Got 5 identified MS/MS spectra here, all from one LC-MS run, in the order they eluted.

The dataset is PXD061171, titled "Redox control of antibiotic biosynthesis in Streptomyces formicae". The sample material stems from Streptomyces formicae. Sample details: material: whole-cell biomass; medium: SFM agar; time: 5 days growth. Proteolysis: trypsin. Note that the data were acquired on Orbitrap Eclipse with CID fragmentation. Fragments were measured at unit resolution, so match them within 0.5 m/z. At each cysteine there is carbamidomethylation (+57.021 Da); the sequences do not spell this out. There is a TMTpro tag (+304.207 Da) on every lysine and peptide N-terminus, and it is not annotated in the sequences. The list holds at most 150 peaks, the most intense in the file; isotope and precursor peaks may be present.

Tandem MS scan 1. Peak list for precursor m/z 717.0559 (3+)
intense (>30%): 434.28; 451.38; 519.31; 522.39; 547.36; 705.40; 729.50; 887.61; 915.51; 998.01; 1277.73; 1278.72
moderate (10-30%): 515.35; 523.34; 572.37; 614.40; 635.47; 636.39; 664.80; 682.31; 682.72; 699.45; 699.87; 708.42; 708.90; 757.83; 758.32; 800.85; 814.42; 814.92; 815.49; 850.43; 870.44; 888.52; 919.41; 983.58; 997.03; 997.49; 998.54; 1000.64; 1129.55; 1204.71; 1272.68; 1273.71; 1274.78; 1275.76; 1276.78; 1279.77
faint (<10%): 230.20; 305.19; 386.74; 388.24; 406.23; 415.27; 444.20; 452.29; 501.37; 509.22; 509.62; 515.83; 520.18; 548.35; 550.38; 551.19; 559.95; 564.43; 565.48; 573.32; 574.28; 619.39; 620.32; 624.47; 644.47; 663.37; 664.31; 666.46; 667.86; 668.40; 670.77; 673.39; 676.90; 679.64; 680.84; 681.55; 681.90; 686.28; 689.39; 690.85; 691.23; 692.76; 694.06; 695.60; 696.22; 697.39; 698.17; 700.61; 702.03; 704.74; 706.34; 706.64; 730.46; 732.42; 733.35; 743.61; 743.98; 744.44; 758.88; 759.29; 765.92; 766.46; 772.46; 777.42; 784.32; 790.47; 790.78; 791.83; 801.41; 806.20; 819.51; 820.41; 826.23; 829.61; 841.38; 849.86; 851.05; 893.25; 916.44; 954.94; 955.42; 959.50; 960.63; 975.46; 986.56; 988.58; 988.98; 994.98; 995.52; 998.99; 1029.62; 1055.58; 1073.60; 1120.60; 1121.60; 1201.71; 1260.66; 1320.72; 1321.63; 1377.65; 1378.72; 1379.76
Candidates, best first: {"AQDLSWDAEGHLAK": "99%"}
PTMs: only the fixed ones
Bond coverage: 10 of 13
Stretches of unproven order: Q2-D3, W6-D7, A8-E9
Fragment matches:
y1: 451.38
y2: 522.39
y3: 635.47
y4: 772.46
y5: 829.61
y7: 1029.62
y7^2: 515.35
y13^2: 887.61
b3: 619.39
b4: 732.42
b5: 819.51
b7: 1120.60
b9: 1320.72
b10: 1377.65
b11^2: 758.32
b13^2: 849.86
y1-NH3: 434.28
b12^2 or y12-H2O^2: 814.42
y1 isotope: 452.29
y2 isotope: 523.34
b3 isotope: 620.32
b7 isotope: 1121.60
b10 isotope: 1378.72

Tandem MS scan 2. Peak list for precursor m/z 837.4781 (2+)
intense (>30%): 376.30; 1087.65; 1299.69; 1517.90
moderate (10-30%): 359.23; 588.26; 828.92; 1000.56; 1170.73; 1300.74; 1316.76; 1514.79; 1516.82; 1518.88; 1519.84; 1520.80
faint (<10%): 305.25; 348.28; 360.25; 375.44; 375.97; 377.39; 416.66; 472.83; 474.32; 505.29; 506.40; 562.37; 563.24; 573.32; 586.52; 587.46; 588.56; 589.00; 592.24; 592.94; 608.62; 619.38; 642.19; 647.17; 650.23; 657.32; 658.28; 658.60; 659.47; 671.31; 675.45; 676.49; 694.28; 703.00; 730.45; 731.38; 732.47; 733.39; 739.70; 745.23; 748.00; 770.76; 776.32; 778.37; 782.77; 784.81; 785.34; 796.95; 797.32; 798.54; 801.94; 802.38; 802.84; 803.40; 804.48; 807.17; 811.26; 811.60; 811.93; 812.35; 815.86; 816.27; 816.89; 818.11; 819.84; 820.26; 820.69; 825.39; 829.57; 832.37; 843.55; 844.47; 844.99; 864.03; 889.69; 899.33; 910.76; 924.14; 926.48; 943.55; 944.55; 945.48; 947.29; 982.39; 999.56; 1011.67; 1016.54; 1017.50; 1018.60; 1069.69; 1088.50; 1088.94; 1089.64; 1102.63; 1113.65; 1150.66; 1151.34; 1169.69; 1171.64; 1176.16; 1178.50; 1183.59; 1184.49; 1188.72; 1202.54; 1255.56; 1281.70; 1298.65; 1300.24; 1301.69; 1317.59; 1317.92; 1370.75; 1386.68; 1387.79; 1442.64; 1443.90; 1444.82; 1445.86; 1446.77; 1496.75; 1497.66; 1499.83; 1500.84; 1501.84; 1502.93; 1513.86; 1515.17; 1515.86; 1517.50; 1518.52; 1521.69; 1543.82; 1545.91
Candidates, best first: {"AEGIGVGEAVQALR": "90%"}
PTMs: only the fixed ones
Bond coverage: 7 of 13
Stretches of unproven order: G5-V6, G7-Q11, A12-L13
Fragment matches:
y3: 359.23
y8: 843.55
b1: 376.30
b2: 505.29
b3: 562.37
b4: 675.45
b13: 1499.83
a1: 348.28
y3 isotope: 360.25
b1 isotope: 377.39
b2 isotope: 506.40
y8 isotope: 844.47

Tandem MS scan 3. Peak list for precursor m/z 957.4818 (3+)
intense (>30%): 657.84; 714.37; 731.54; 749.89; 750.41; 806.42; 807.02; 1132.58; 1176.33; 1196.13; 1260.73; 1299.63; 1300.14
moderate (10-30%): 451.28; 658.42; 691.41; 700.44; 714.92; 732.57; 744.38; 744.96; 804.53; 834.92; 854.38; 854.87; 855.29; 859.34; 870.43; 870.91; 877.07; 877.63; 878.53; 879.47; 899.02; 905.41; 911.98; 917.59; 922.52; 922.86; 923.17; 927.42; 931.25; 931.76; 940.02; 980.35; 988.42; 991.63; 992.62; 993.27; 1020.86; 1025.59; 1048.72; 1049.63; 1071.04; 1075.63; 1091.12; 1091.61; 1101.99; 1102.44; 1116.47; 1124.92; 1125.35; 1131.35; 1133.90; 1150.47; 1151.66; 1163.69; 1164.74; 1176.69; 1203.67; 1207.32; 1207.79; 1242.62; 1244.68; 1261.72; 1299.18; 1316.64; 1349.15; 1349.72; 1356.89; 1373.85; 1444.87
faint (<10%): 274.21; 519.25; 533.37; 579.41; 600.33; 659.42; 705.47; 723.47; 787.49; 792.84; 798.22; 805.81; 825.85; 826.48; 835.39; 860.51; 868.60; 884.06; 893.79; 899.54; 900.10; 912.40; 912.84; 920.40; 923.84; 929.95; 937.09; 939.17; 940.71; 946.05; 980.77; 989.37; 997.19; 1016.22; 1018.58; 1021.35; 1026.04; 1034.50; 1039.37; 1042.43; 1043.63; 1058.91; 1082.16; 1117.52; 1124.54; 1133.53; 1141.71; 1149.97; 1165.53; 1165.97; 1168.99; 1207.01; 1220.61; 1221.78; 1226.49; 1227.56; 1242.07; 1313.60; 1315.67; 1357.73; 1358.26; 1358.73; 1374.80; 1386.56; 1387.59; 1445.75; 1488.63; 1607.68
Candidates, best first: {"LDVVFIGDGYTAAQQEDFHADVR": "90%"}
PTMs: only the fixed ones
Bond coverage: 14 of 22
Stretches of unproven order: L1-D2, Y10-T11, D17-D21, V22-R23
Fragment matches:
y2: 274.21
y7: 859.34
y8: 988.42
y9: 1116.47
y10: 1244.68
y11: 1315.67
y11^2: 658.42
y12: 1386.56
y14^2: 825.85
y15^2: 854.38
y16^2: 911.98
y17^2: 940.71
y18^2: 997.19
y19^3: 714.37
b2: 533.37
b4: 731.54
b5: 878.53
b6: 991.63
b7: 1048.72
b8: 1163.69
b9: 1220.61
b21^2: 1299.18
y5-H2O: 579.41
y10-H2O: 1226.49
y6 or y13^2: 744.38
b4 isotope: 732.57
b5 isotope: 879.47
y8 isotope: 989.37
b7 isotope: 1049.63
y9 isotope: 1117.52
b8 isotope: 1164.74
b9 isotope: 1221.78
y12 isotope: 1387.59

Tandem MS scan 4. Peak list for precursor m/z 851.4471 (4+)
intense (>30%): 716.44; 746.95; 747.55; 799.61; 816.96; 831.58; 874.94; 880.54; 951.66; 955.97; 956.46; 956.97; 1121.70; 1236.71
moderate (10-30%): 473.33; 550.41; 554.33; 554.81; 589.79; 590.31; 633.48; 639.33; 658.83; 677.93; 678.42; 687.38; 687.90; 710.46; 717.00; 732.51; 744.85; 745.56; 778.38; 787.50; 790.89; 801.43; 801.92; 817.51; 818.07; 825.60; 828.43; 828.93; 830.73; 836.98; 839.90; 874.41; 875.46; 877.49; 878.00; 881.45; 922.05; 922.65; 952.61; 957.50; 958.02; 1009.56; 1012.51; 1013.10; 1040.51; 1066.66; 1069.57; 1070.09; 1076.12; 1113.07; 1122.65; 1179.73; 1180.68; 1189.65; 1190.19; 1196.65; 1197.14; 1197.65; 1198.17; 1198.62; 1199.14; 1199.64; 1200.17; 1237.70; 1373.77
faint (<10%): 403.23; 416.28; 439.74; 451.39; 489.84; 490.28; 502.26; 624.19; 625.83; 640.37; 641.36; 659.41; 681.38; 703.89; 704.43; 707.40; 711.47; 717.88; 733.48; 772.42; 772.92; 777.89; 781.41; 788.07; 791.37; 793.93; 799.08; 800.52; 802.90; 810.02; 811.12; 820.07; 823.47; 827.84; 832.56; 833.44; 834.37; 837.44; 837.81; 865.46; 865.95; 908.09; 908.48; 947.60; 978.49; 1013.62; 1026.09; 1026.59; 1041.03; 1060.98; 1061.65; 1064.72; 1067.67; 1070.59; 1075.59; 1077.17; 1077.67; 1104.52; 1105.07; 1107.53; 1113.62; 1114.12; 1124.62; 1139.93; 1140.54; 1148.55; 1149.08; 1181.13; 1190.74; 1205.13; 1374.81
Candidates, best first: {"GGTLVVFEASNLYDPEGVQEDKEAAR": "90%"}
PTMs: only the fixed ones
Bond coverage: 11 of 25
Stretches of unproven order: G1-L4, P15-R26
Fragment matches:
y12^2: 816.96
y13^2: 874.94
y14^2: 955.97
y15^2: 1012.51
y16^2: 1069.57
y17^2: 1113.07
y18^2: 1148.55
b4: 633.48
b5: 732.51
b6: 831.58
b7: 978.49
b8: 1107.53
b12^2: 746.95
b13^2: 828.43
b3-H2O: 502.26
b5 isotope: 733.48
b6 isotope: 832.56

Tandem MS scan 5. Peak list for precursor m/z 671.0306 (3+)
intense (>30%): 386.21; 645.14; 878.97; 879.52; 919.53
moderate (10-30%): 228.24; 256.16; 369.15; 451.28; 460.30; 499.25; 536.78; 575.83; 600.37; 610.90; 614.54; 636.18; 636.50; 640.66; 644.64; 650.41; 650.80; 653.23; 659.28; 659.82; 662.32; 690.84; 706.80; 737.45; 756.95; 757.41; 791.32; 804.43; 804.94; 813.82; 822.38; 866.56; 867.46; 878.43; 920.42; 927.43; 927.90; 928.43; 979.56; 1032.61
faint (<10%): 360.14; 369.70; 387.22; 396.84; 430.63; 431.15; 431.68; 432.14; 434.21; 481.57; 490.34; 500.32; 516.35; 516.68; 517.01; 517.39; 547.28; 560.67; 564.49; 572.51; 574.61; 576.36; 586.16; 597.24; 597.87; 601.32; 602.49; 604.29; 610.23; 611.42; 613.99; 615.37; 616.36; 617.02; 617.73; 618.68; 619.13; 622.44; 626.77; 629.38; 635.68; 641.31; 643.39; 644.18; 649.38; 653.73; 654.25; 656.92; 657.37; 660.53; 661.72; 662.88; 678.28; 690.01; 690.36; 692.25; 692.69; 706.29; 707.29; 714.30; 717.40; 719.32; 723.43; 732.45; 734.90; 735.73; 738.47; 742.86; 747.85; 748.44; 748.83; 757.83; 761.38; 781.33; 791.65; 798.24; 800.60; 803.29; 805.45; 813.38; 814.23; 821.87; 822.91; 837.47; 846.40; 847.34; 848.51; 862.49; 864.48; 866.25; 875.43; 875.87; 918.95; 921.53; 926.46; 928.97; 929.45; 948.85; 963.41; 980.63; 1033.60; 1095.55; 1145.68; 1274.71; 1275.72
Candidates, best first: {"EDELAGLLEHTIPNR": "99%"}
PTMs: only the fixed ones
Bond coverage: 10 of 14
Stretches of unproven order: E1-E3, P13-R15
Fragment matches:
y3: 386.21
y4: 499.25
y5: 600.37
y6: 737.45
y7: 866.56
y8: 979.56
y8^2: 490.34
y11^2: 610.90
b3: 678.28
b5: 862.49
b6: 919.53
b7: 1032.61
b8: 1145.68
b9: 1274.71
b11^2: 756.95
b12^2: 813.82
b12-H2O^2: 804.43
a3: 650.41
y3 isotope: 387.22
y4 isotope: 500.32
y5 isotope: 601.32
y6 isotope: 738.47
b6 isotope: 920.42
y8 isotope: 980.63
b7 isotope: 1033.60